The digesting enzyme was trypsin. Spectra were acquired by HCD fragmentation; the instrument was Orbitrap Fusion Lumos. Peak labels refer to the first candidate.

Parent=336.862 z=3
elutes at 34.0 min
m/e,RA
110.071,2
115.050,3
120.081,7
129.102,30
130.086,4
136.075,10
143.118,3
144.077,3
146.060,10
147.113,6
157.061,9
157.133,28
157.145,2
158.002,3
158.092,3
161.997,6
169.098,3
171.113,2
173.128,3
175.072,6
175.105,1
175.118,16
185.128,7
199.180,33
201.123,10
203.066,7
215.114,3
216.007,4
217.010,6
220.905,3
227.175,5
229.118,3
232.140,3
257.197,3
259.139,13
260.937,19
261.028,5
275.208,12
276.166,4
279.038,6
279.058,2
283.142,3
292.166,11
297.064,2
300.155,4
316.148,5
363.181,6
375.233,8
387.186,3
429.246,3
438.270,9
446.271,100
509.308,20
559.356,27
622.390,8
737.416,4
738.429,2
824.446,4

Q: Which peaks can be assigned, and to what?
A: 147.113: y1 +K; 275.208: y2 +K; 438.270: y3 +Y; 509.308: y4 +A; 622.390: y5 +I; 737.416: y6 +D; 824.446: y7 +S; 185.128: b2 +AL; 387.186: b4 +SD; 129.102: y1-H2O; 130.086: y1-NH3; 257.197: y2-H2O; 157.133: a2; 300.155: DIA internal; 316.148: LSD internal; 136.075: Y immonium

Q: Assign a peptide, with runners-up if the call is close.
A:
1. ALSDIAYKK (confidence 0.99)